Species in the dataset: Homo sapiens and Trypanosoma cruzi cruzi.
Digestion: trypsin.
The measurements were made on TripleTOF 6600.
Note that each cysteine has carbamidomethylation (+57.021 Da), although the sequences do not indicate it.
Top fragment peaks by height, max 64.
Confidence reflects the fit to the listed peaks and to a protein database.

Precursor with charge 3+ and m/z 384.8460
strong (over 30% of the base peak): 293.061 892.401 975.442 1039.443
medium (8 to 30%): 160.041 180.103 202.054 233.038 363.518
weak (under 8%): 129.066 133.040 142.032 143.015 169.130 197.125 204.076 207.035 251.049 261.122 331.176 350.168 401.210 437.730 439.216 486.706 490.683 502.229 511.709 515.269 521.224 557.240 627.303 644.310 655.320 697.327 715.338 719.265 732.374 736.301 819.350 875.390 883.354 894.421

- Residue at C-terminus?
  R, arginine.

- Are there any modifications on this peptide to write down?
  Yes, the following: oxidation on M2.

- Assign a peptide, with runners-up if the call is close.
  1) LM[Oxidation]CAESNRR (prob. 95%)

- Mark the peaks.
  b2 at 261.122, y5++ at 331.176, y8-NH3++ at 511.709, y4-NH3 at 515.269, b5-CH4SO at 557.240, y5-NH3 at 644.310, y6-NH3 at 715.338, y6 at 732.374, y7-NH3 at 875.390, y7 at 892.401, y8-CH4SO at 975.442, y8 at 1039.443

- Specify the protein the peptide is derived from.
  Complement factor D (CFD, P00746, Homo sapiens), residues 193 to 201.

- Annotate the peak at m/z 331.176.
  Peak m/z 331.176 -> y5++: the last 5 residues (ESNRR), charge 2+.